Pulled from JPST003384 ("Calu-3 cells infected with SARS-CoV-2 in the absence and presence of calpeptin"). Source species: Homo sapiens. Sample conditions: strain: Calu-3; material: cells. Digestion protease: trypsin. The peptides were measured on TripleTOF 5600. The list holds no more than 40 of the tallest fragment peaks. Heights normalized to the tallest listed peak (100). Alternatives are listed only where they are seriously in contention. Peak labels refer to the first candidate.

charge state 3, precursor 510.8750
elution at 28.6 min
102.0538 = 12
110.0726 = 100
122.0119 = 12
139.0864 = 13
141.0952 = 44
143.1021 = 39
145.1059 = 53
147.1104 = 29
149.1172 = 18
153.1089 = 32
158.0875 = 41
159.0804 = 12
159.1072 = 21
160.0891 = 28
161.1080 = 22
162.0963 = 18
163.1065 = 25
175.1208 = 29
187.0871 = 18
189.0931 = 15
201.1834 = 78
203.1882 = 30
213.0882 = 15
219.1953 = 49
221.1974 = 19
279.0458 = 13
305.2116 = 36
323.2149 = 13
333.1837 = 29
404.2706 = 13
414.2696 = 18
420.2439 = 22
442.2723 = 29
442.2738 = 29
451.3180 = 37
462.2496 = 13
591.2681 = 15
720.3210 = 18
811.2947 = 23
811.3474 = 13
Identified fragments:
  175.1208 y1
  333.1837 y3
  811.2947 y7
  442.2723 b1
  591.2681 b2
  720.3210 b3
  414.2696 a1
  102.0538 immonium E
  110.0726 immonium H
  305.2116 whole tag
Top candidate: [iTRAQ8plex]-HC[Methylthio]EC[Methylthio]AEEGTR - 98%
Modifications: an iTRAQ 8-plex tag on the N-terminus, methylthio (MMTS) blocking on C2 and methylthio (MMTS) blocking on C4
Monoisotopic mass: 1529.6038 Da
Mass error: -0.4 ppm
Intensity explained: 28%
Backbone bonds with an ion: 5 of 9
From protein: Cullin-associated NEDD8-dissociated protein 1 (CAND1, Q86VP6)
Organism: Homo sapiens
Measured neutral mass: 1529.603 Da